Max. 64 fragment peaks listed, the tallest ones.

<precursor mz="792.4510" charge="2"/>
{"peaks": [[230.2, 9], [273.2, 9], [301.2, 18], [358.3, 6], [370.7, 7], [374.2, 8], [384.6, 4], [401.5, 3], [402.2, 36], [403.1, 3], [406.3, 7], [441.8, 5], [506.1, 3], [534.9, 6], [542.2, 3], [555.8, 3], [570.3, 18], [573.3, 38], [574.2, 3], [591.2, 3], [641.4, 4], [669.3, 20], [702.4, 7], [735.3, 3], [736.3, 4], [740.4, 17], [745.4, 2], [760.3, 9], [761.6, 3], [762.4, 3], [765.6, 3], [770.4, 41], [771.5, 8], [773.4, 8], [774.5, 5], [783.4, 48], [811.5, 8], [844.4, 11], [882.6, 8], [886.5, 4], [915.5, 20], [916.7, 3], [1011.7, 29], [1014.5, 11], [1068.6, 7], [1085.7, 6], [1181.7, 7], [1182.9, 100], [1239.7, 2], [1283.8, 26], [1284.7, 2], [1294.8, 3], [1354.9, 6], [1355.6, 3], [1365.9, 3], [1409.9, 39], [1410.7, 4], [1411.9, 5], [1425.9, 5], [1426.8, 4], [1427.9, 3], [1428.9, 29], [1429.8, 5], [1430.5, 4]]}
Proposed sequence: [+229.1629]-ATPAVAAAEGLLDR
Estimated confidence: very strong
Runners-up: nothing close
Formula: C66[13C]4H119N18[15N]O22 | Precursor error: -0.5 ppm | Explained intensity: 70% | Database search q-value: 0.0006 | Protein: aspartyl aminopeptidase (PAPYR_2883, A0ABQ8UV87) | Residues: 297-310 | Neutral mass: 1582.887 Da
Interpreted peaks:
y12 1182.9
precursor-H2O²⁺ 783.4
b13 1409.9
y5 573.3
b2 402.2
b9 1011.7
y13 1283.8
y9 915.5
b5 669.3
b1 301.2
b4 570.3
b6 740.4
y8 844.4
y10 1014.5
a1 273.2
y7 773.4
b8 882.6
b7 811.5
a2 374.2
y6 702.4
b11 1181.7
y11 1085.7
y7+i 774.5
a5 641.4
y9+i 916.7
b12 1294.8
a4 542.2
y5+i 574.2
y13+i 1284.7

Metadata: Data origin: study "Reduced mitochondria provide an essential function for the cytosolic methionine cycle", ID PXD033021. The analysed material came from Paratrimastix pyriformis. Sample conditions: material: cells; tmt channels: differential centrifugation subcellular fractions (LOPIT). The enzyme used for digestion was trypsin. Spectra from Orbitrap Fusion, fragmentation method CID. Expect fragment mass errors of up to 0.5 m/z.